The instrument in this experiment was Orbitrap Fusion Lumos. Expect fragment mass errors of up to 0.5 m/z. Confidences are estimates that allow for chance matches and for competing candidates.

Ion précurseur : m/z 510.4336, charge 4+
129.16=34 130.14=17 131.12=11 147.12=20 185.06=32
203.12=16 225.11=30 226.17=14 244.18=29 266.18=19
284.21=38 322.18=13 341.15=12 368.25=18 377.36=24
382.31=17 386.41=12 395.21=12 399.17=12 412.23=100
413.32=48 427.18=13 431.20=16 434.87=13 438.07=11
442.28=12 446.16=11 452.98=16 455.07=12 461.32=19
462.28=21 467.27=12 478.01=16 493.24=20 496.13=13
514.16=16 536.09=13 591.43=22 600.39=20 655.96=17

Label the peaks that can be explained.
m/z 129.16: y1-H2O
m/z 147.12: y1
m/z 203.12: a2
m/z 266.18: y2-H2O
m/z 284.21: y2
m/z 386.41: y6++
m/z 399.17: y3
m/z 455.07: b4
m/z 514.16: y4
m/z 600.39: y10-H3PO4++

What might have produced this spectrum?
DDSHSAEDS[+79.9663]EDEKDDHK
Confidence: highly likely
Alternative assignments: DDSHS[+79.9663]AEDSEDEKDDHK [less likely]

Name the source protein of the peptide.
Nuclear ubiquitous casein and cyclin-dependent kinase substrate 1 (Nucks1, Q80XU3), residues 71 to 87.

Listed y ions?
y1, y2, y3, y4 and y6.